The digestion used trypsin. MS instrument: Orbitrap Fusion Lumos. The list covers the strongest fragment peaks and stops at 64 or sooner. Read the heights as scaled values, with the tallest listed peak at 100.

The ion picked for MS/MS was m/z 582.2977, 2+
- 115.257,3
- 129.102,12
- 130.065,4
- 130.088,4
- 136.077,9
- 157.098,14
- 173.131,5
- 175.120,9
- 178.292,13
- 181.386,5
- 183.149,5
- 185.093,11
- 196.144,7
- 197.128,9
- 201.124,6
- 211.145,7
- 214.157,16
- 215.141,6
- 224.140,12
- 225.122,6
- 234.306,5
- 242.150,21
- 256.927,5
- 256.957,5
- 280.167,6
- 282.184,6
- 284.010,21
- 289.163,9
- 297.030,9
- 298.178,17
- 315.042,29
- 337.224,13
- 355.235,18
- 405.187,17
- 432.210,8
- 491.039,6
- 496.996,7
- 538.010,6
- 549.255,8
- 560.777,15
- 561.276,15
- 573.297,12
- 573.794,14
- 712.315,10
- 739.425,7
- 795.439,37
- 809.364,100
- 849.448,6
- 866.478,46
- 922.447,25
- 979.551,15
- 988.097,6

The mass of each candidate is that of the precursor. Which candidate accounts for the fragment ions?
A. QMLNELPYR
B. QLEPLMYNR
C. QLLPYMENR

Which one? C, QLLPYMENR. Tally of matched b and y ions: 1 for A, 4 for B and 8 for C.

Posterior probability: 99%
Peaks accounted for:
ion	m/z
y1	175.120
y2	289.163
y5	712.315
y6	809.364
y6(2+)	405.187
y7	922.447
b2	242.150
b3	355.235
b2-H2O	224.140
b2-NH3	225.122
b3-H2O	337.224
a2	214.157
p-H2O(2+)	573.297
p-NH3(2+)	573.794
internal-LP-CO	183.149
internal-LP	211.145
imm. Y	136.077